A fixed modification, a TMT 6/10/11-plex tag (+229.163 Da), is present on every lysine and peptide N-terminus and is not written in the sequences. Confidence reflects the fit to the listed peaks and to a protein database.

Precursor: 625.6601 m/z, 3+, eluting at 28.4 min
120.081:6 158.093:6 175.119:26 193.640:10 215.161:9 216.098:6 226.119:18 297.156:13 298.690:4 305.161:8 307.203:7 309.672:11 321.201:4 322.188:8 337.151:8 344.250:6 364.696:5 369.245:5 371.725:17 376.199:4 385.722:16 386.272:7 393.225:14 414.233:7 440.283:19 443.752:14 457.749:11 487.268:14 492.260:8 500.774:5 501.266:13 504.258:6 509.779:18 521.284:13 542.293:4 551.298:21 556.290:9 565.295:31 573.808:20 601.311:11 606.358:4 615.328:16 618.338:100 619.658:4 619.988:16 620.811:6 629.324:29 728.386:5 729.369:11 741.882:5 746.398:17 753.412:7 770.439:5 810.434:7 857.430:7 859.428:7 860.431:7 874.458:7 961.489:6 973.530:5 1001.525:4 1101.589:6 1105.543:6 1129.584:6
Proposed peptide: RAPSEGSSQQPQAFR
How sure: almost certain
Close rivals: none
Modifications: only the fixed ones; Chemical formula: C76[13C]4H128N25[15N]O26; Calculated monoisotopic mass: 1873.9598 Da; Mass error: -0.7 ppm; Neutral mass: 1873.958 Da
Fragment assignments:
- y1, 175.119
- y2, 322.188
- y3, 393.225
- y4, 521.284
- y5, 618.338
- y5++, 309.672
- y6, 746.398
- y7, 874.458
- y8, 961.489
- y10, 1105.543
- b1, 386.272
- b1++, 193.640
- b4++, 321.201
- b5, 770.439
- b5++, 385.722
- b6++, 414.233
- b7++, 457.749
- b8, 1001.525
- b8++, 501.266
- b9, 1129.584
- b9++, 565.295
- b10++, 629.324
- b12++, 741.882
- y1-NH3, 158.093
- y2-NH3, 305.161
- y3-NH3, 376.199
- y4-NH3, 504.258
- y5-NH3, 601.311
- y6-NH3, 729.369
- y7-NH3, 857.430
- b2-NH3, 440.283
- b5-NH3, 753.412
- b6-NH3, 810.434
- b8-H2O++, 492.260
- b9-H2O++, 556.290
- b10-NH3++, 620.811
- a8, 973.530
- a9, 1101.589
- precursor-H2O+++, 619.658
- precursor-NH3+++, 619.988
- SQ internal, 216.098
- QP internal, 226.119
- PQA internal, 297.156
- imm(F), 120.081

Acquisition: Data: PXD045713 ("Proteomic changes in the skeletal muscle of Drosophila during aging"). The biological material was derived from Drosophila melanogaster. Sample conditions: run type: fraction series; strain: w1118; material: thorax (skeletal muscle), male; mixed conditions: age 1 week and 8 weeks; fraction: 7. Protease used: trypsin. Which instrument and fragmentation? Orbitrap Fusion and HCD.